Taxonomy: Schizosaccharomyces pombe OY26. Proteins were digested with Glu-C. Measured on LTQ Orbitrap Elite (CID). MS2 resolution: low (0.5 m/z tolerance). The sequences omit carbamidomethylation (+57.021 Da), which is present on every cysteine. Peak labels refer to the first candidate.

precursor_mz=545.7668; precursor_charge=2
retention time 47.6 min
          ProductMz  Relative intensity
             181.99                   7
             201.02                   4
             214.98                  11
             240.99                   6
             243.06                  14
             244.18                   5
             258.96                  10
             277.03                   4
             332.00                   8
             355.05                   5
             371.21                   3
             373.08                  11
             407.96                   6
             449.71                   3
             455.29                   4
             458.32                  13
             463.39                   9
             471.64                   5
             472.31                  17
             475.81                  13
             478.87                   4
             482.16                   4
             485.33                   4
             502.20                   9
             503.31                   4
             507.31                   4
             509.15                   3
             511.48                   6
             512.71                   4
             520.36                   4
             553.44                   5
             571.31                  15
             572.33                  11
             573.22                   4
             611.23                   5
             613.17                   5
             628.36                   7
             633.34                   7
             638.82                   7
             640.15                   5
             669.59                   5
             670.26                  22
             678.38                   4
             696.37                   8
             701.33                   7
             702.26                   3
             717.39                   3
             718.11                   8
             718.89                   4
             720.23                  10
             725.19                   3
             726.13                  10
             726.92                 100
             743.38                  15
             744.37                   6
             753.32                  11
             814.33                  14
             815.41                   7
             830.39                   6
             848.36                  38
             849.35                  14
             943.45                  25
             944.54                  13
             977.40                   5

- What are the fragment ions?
  277.03 y2 +EE, 633.34 y6, 720.23 y7 +S, 848.36 y8 +K, 977.40 y9 +E, 243.06 b2 +LE, 371.21 b3 +K, 458.32 b4 +S, 571.31 b5 +L, 628.36 b6 +G, 743.38 b7 +D, 814.33 b8 +A, 943.45 b9 +E, 472.31 b9^2+, 258.96 y2-18, 502.20 y5-18, 830.39 y8-18, 611.23 b6-17, 214.98 a2, 503.31 y5-18 isotope, 744.37 b7 isotope, 815.41 b8 isotope, 849.35 y8 isotope, 944.54 b9 isotope

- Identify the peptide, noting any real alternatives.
  LEKSLGDAEE
Confidence: confident

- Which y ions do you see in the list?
  y2, y6, y7, y8 and y9.